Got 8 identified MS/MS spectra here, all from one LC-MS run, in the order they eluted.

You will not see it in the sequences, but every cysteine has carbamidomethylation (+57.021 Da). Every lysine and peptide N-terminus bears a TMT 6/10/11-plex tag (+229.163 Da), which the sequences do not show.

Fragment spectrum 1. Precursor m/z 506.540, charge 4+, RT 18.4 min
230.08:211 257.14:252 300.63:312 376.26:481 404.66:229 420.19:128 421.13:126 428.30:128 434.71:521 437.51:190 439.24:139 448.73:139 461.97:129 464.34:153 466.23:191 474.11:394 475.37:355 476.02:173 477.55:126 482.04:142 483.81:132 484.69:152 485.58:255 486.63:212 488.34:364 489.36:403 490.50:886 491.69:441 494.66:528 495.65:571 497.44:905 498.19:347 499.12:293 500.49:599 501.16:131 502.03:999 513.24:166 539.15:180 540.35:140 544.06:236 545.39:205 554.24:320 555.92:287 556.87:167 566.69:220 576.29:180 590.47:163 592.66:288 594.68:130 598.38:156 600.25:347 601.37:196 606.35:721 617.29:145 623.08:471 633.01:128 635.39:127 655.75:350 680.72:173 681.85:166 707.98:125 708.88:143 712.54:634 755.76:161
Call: SATSSASRPHVLSHK (very strong, 99%)
Chemical formula: C81[13C]8H149N25[15N]2O26
Monoisotopic mass: 2022.1376 Da
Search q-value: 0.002
Labelled peaks:
230.08 211 unknown
257.14 252 unknown
300.63 312 unknown
376.26 481 y1
404.66 229 unknown
420.19 128 unknown
421.13 126 unknown
428.30 128 unknown
434.71 521 unknown
437.51 190 unknown
439.24 139 unknown
448.73 139 unknown
461.97 129 unknown
464.34 153 unknown
466.23 191 unknown
474.11 394 unknown
475.37 355 b12^3+ or y6^2+
476.02 173 unknown
477.55 126 unknown
482.04 142 unknown
483.81 132 unknown
484.69 152 unknown
485.58 255 unknown
486.63 212 unknown
488.34 364 unknown
489.36 403 b3 or b8^2+
490.50 886 unknown
491.69 441 unknown
494.66 528 unknown
495.65 571 unknown
497.44 905 unknown
498.19 347 unknown
499.12 293 unknown
500.49 599 unknown
501.16 131 unknown
502.03 999 precursor-H2O^4+
513.24 166 y2
539.15 180 unknown
540.35 140 unknown
544.06 236 unknown
545.39 205 unknown
554.24 320 unknown
555.92 287 unknown
556.87 167 unknown
566.69 220 unknown
576.29 180 b4
590.47 163 unknown
592.66 288 unknown
594.68 130 unknown
598.38 156 unknown
600.25 347 y3
601.37 196 unknown
606.35 721 b10^2+
617.29 145 unknown
623.08 471 unknown
633.01 128 unknown
635.39 127 unknown
655.75 350 b11^2+
680.72 173 unknown
681.85 166 unknown
707.98 125 unknown
708.88 143 unknown
712.54 634 b12^2+
755.76 161 unknown

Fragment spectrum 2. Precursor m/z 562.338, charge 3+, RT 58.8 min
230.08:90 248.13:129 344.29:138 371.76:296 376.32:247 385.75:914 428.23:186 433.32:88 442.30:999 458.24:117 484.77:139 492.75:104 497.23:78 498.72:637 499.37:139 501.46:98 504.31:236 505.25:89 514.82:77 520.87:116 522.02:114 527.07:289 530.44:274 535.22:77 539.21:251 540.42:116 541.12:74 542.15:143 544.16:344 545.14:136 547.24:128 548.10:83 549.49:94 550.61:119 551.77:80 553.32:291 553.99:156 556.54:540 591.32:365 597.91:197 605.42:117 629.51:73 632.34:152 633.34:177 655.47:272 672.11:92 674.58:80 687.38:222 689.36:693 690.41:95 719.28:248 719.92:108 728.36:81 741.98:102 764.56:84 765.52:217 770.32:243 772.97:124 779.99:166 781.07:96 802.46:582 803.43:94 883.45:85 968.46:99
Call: FQQHILGQQK (very strong, 99%)
Chemical formula: C71[13C]8H127N19[15N]2O19
Monoisotopic mass: 1683.9826 Da
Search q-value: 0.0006
Labelled peaks:
230.08 90 unknown
248.13 129 unknown
344.29 138 unknown
371.76 296 unknown
376.32 247 y1
385.75 914 b4^2+
428.23 186 unknown
433.32 88 b5-H2O^2+
442.30 999 b5^2+
458.24 117 y6^2+
484.77 139 unknown
492.75 104 unknown
497.23 78 unknown
498.72 637 b6^2+
499.37 139 unknown
501.46 98 unknown
504.31 236 y2
505.25 89 unknown
514.82 77 unknown
520.87 116 unknown
522.02 114 unknown
527.07 289 unknown
530.44 274 unknown
535.22 77 unknown
539.21 251 unknown
540.42 116 unknown
541.12 74 unknown
542.15 143 unknown
544.16 344 unknown
545.14 136 unknown
547.24 128 unknown
548.10 83 unknown
549.49 94 unknown
550.61 119 unknown
551.77 80 unknown
553.32 291 unknown
553.99 156 unknown
556.54 540 precursor-H2O^3+
591.32 365 b8^2+ or y8^2+
597.91 197 unknown
605.42 117 a3
629.51 73 unknown
632.34 152 y3
633.34 177 b3
655.47 272 unknown
672.11 92 unknown
674.58 80 unknown
687.38 222 unknown
689.36 693 y4
690.41 95 y4 M+1
719.28 248 unknown
719.92 108 unknown
728.36 81 unknown
741.98 102 unknown
764.56 84 unknown
765.52 217 unknown
770.32 243 b4
772.97 124 unknown
779.99 166 unknown
781.07 96 unknown
802.46 582 y5
803.43 94 y5 M+1
883.45 85 b5
968.46 99 unknown

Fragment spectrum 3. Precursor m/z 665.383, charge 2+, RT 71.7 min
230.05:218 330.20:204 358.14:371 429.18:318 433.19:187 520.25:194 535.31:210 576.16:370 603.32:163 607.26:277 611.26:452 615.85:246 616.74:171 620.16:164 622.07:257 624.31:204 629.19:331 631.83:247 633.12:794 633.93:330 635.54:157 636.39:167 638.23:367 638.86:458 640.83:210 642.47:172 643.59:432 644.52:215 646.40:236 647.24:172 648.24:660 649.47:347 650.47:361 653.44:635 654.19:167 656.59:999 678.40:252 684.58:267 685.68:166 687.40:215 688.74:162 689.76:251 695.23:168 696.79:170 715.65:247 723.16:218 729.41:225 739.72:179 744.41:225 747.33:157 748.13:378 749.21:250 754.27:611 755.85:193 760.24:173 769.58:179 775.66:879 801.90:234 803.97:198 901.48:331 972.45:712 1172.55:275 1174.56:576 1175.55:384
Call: QAFFSSGK (very strong, 98%)
Chemical formula: C56[13C]8H98N12[15N]2O16
Monoisotopic mass: 1328.7494 Da
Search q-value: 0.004
Labelled peaks:
230.05 218 unknown
330.20 204 a1
358.14 371 b1
429.18 318 b2
433.19 187 y2
520.25 194 y3
535.31 210 unknown
576.16 370 b3
603.32 163 unknown
607.26 277 y4
611.26 452 unknown
615.85 246 unknown
616.74 171 unknown
620.16 164 unknown
622.07 257 unknown
624.31 204 unknown
629.19 331 unknown
631.83 247 unknown
633.12 794 unknown
633.93 330 unknown
635.54 157 unknown
636.39 167 unknown
638.23 367 unknown
638.86 458 unknown
640.83 210 unknown
642.47 172 unknown
643.59 432 unknown
644.52 215 unknown
646.40 236 unknown
647.24 172 unknown
648.24 660 unknown
649.47 347 unknown
650.47 361 unknown
653.44 635 unknown
654.19 167 unknown
656.59 999 precursor-H2O^2+
678.40 252 unknown
684.58 267 unknown
685.68 166 unknown
687.40 215 unknown
688.74 162 unknown
689.76 251 unknown
695.23 168 unknown
696.79 170 unknown
715.65 247 unknown
723.16 218 unknown
729.41 225 unknown
739.72 179 unknown
744.41 225 unknown
747.33 157 unknown
748.13 378 unknown
749.21 250 unknown
754.27 611 y5
755.85 193 unknown
760.24 173 unknown
769.58 179 unknown
775.66 879 unknown
801.90 234 unknown
803.97 198 unknown
901.48 331 y6
972.45 712 y7
1172.55 275 unknown
1174.56 576 unknown
1175.55 384 unknown

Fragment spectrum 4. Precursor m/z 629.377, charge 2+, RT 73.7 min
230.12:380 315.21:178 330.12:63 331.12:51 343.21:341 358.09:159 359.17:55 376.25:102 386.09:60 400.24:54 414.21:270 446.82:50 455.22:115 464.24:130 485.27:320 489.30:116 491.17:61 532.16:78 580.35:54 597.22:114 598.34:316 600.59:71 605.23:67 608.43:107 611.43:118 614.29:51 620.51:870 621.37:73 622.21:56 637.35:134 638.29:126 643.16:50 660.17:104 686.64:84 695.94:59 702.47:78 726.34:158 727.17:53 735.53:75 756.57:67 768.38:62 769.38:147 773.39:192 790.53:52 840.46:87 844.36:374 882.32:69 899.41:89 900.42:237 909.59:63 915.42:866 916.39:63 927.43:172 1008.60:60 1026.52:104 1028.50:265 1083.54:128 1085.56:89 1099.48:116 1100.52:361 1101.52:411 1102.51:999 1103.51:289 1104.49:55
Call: LAALQNSVGR (very strong, 99%)
Chemical formula: C51[13C]4H97N16[15N]O16
Monoisotopic mass: 1256.7404 Da
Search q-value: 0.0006
Labelled peaks:
230.12 380 unknown
315.21 178 a1
330.12 63 unknown
331.12 51 unknown
343.21 341 b1
358.09 159 unknown
359.17 55 unknown
376.25 102 unknown
386.09 60 unknown
400.24 54 y4-H2O
414.21 270 b2
446.82 50 unknown
455.22 115 unknown
464.24 130 unknown
485.27 320 b3
489.30 116 unknown
491.17 61 unknown
532.16 78 y5
580.35 54 b4-H2O
597.22 114 unknown
598.34 316 b4
600.59 71 unknown
605.23 67 unknown
608.43 107 unknown
611.43 118 unknown
614.29 51 unknown
620.51 870 precursor-H2O^2+
621.37 73 unknown
622.21 56 unknown
637.35 134 unknown
638.29 126 unknown
643.16 50 y6-NH3
660.17 104 y6
686.64 84 unknown
695.94 59 unknown
702.47 78 unknown
726.34 158 b5
727.17 53 b5 M+1
735.53 75 unknown
756.57 67 unknown
768.38 62 unknown
769.38 147 unknown
773.39 192 y7
790.53 52 unknown
840.46 87 b6
844.36 374 y8
882.32 69 unknown
899.41 89 unknown
900.42 237 unknown
909.59 63 b7-H2O
915.42 866 y9
916.39 63 y9 M+1
927.43 172 b7
1008.60 60 b8-H2O
1026.52 104 b8
1028.50 265 unknown
1083.54 128 b9
1085.56 89 unknown
1099.48 116 unknown
1100.52 361 unknown
1101.52 411 unknown
1102.51 999 unknown
1103.51 289 unknown
1104.49 55 unknown

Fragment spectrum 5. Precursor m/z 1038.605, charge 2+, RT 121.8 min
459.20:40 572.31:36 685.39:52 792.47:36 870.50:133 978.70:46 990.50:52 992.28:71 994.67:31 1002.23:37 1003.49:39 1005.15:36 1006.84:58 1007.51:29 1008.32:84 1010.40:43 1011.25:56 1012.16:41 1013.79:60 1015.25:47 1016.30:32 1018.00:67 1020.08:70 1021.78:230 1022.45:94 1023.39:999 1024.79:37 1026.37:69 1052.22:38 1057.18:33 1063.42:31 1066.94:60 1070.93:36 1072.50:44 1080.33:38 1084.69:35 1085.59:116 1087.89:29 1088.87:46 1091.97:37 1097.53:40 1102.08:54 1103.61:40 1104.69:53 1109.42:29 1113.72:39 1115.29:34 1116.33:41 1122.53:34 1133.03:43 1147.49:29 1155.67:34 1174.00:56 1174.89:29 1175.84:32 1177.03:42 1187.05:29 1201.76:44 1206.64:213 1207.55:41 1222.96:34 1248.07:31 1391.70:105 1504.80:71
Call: QTIIGQPMSVTITTK (strong, 90%)
Chemical formula: C86[13C]8H164N20[15N]2O27S
Monoisotopic mass: 2075.2066 Da
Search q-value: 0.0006
Labelled peaks:
459.20 40 b2
572.31 36 b3
685.39 52 b4
792.47 36 y5
870.50 133 b6
978.70 46 y7
990.50 52 unknown
992.28 71 unknown
994.67 31 unknown
1002.23 37 unknown
1003.49 39 unknown
1005.15 36 unknown
1006.84 58 unknown
1007.51 29 unknown
1008.32 84 unknown
1010.40 43 unknown
1011.25 56 unknown
1012.16 41 unknown
1013.79 60 unknown
1015.25 47 unknown
1016.30 32 unknown
1018.00 67 unknown
1020.08 70 unknown
1021.78 230 unknown
1022.45 94 unknown
1023.39 999 unknown
1024.79 37 unknown
1026.37 69 unknown
1052.22 38 unknown
1057.18 33 unknown
1063.42 31 unknown
1066.94 60 unknown
1070.93 36 unknown
1072.50 44 unknown
1080.33 38 unknown
1084.69 35 unknown
1085.59 116 unknown
1087.89 29 unknown
1088.87 46 unknown
1091.97 37 unknown
1097.53 40 unknown
1102.08 54 unknown
1103.61 40 unknown
1104.69 53 unknown
1109.42 29 unknown
1113.72 39 unknown
1115.29 34 unknown
1116.33 41 unknown
1122.53 34 unknown
1133.03 43 unknown
1147.49 29 unknown
1155.67 34 unknown
1174.00 56 unknown
1174.89 29 unknown
1175.84 32 unknown
1177.03 42 unknown
1187.05 29 unknown
1201.76 44 unknown
1206.64 213 y9
1207.55 41 y9 M+1
1222.96 34 unknown
1248.07 31 unknown
1391.70 105 y11
1504.80 71 y12

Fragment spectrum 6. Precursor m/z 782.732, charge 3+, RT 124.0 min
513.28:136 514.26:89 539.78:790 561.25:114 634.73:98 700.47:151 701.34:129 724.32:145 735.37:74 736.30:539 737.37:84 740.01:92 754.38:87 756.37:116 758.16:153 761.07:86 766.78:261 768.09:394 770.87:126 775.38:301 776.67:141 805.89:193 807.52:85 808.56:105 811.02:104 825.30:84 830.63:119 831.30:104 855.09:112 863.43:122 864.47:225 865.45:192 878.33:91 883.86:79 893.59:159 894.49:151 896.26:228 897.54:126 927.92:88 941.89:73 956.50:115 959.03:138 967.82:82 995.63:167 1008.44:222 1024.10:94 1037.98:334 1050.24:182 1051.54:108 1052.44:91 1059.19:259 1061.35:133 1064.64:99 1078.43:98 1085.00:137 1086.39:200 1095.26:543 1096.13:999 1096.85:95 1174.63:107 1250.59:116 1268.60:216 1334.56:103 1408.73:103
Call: TVMYTAVGSEWRPFGYPR (very strong, 99%)
Chemical formula: C106[13C]4H161N26[15N]O28S
Monoisotopic mass: 2345.1830 Da
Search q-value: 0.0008
Labelled peaks:
513.28 136 unknown
514.26 89 unknown
539.78 790 y8^2+
561.25 114 b3
634.73 98 b10^2+
700.47 151 unknown
701.34 129 unknown
724.32 145 b4
735.37 74 unknown
736.30 539 y6
737.37 84 y6 M+1
740.01 92 unknown
754.38 87 unknown
756.37 116 unknown
758.16 153 unknown
761.07 86 unknown
766.78 261 unknown
768.09 394 unknown
770.87 126 unknown
775.38 301 unknown
776.67 141 unknown
805.89 193 b12^2+
807.52 85 unknown
808.56 105 unknown
811.02 104 unknown
825.30 84 b5
830.63 119 unknown
831.30 104 unknown
855.09 112 unknown
863.43 122 unknown
864.47 225 unknown
865.45 192 unknown
878.33 91 unknown
883.86 79 unknown
893.59 159 y15^2+
894.49 151 unknown
896.26 228 unknown
897.54 126 unknown
927.92 88 b14^2+
941.89 73 unknown
956.50 115 b15^2+
959.03 138 y16^2+
967.82 82 unknown
995.63 167 b7
1008.44 222 y17^2+
1024.10 94 unknown
1037.98 334 b16^2+
1050.24 182 unknown
1051.54 108 unknown
1052.44 91 unknown
1059.19 259 unknown
1061.35 133 unknown
1064.64 99 unknown
1078.43 98 y8
1085.00 137 unknown
1086.39 200 unknown
1095.26 543 unknown
1096.13 999 unknown
1096.85 95 unknown
1174.63 107 unknown
1250.59 116 b10-H2O
1268.60 216 b10
1334.56 103 y11-NH3
1408.73 103 unknown

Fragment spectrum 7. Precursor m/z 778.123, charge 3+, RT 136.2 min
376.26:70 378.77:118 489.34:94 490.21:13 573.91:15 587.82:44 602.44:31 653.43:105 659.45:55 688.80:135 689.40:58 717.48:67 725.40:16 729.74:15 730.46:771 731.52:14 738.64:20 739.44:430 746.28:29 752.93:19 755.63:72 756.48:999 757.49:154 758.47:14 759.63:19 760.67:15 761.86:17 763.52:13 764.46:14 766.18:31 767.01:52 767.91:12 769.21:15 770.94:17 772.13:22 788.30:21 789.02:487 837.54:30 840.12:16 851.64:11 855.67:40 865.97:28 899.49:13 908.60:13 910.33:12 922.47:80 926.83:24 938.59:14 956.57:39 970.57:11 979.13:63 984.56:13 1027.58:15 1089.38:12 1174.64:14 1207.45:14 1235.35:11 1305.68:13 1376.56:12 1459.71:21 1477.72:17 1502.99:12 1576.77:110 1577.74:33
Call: ARPGEITGYMATVPGLLK (very strong, 99%)
Chemical formula: C100[13C]8H180N24[15N]2O28S
Monoisotopic mass: 2331.3390 Da
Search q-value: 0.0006
Labelled peaks:
376.26 70 y1
378.77 118 y5^2+
489.34 94 y2
490.21 13 y2 M+1
573.91 15 unknown
587.82 44 b9^2+
602.44 31 y3
653.43 105 b10^2+
659.45 55 y4
688.80 135 b11^2+
689.40 58 unknown
717.48 67 unknown
725.40 16 unknown
729.74 15 unknown
730.46 771 b12-H2O^2+
731.52 14 unknown
738.64 20 unknown
739.44 430 b12^2+
746.28 29 unknown
752.93 19 unknown
755.63 72 unknown
756.48 999 y5
757.49 154 y5 M+1
758.47 14 unknown
759.63 19 unknown
760.67 15 unknown
761.86 17 unknown
763.52 13 unknown
764.46 14 unknown
766.18 31 unknown
767.01 52 unknown
767.91 12 unknown
769.21 15 unknown
770.94 17 unknown
772.13 22 precursor-H2O^3+
788.30 21 unknown
789.02 487 b13^2+
837.54 30 unknown
840.12 16 unknown
851.64 11 unknown
855.67 40 y6
865.97 28 b15^2+
899.49 13 unknown
908.60 13 unknown
910.33 12 unknown
922.47 80 b16^2+
926.83 24 unknown
938.59 14 unknown
956.57 39 y7
970.57 11 unknown
979.13 63 b17^2+
984.56 13 unknown
1027.58 15 unknown
1089.38 12 unknown
1174.64 14 b9
1207.45 14 unknown
1235.35 11 unknown
1305.68 13 b10
1376.56 12 unknown
1459.71 21 b12-H2O
1477.72 17 b12
1502.99 12 unknown
1576.77 110 b13
1577.74 33 b13 M+1

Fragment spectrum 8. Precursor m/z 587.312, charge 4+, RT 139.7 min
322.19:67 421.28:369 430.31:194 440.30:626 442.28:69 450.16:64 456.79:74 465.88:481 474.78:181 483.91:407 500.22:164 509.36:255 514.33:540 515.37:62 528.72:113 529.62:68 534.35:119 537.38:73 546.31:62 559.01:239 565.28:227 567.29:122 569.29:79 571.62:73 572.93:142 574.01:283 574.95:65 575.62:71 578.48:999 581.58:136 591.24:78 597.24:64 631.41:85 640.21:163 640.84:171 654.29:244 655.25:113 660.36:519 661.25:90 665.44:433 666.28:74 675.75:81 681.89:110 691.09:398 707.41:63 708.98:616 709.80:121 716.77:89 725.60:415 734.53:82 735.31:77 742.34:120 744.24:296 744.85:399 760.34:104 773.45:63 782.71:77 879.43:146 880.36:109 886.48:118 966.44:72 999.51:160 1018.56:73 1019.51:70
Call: VISSGSVASYVTSPQGFQFR (very strong, 99%)
Chemical formula: C103[13C]4H165N26[15N]O32
Monoisotopic mass: 2345.2219 Da
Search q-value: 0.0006
Labelled peaks:
322.19 67 y2
421.28 369 unknown
430.31 194 unknown
440.30 626 y7^2+
442.28 69 b2
450.16 64 y3
456.79 74 unknown
465.88 481 unknown
474.78 181 unknown
483.91 407 y8^2+
500.22 164 unknown
509.36 255 unknown
514.33 540 unknown
515.37 62 unknown
528.72 113 unknown
529.62 68 unknown
534.35 119 y9^2+
537.38 73 unknown
546.31 62 unknown
559.01 239 unknown
565.28 227 unknown
567.29 122 unknown
569.29 79 unknown
571.62 73 unknown
572.93 142 unknown
574.01 283 unknown
574.95 65 unknown
575.62 71 unknown
578.48 999 unknown
581.58 136 unknown
591.24 78 unknown
597.24 64 y4
631.41 85 b11-H2O^2+
640.21 163 unknown
640.84 171 b11^2+
654.29 244 y5
655.25 113 y5 M+1
660.36 519 unknown
661.25 90 unknown
665.44 433 y11^2+
666.28 74 unknown
675.75 81 unknown
681.89 110 b12-H2O^2+
691.09 398 b12^2+
707.41 63 unknown
708.98 616 y12^2+
709.80 121 unknown
716.77 89 unknown
725.60 415 b13-H2O^2+
734.53 82 b13^2+
735.31 77 unknown
742.34 120 b6-H2O
744.24 296 unknown
744.85 399 y13^2+
760.34 104 b6
773.45 63 unknown
782.71 77 unknown
879.43 146 y7
880.36 109 unknown
886.48 118 unknown
966.44 72 y8
999.51 160 b9-H2O
1018.56 73 unknown
1019.51 70 unknown

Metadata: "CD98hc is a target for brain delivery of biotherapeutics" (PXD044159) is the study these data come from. Sample species: Homo sapiens. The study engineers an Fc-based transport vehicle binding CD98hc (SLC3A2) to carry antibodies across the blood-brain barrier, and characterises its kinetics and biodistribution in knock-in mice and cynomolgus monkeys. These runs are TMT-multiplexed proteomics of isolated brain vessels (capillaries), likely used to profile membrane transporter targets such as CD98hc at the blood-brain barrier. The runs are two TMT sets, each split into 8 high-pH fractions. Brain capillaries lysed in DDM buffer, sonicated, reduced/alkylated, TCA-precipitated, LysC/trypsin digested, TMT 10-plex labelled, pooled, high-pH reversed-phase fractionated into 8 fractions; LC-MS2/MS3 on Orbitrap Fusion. Peptides were produced with trypsin as the protease. Measured on Orbitrap Fusion (CID). Low-resolution MS/MS; allow 0.5 m/z on fragment masses.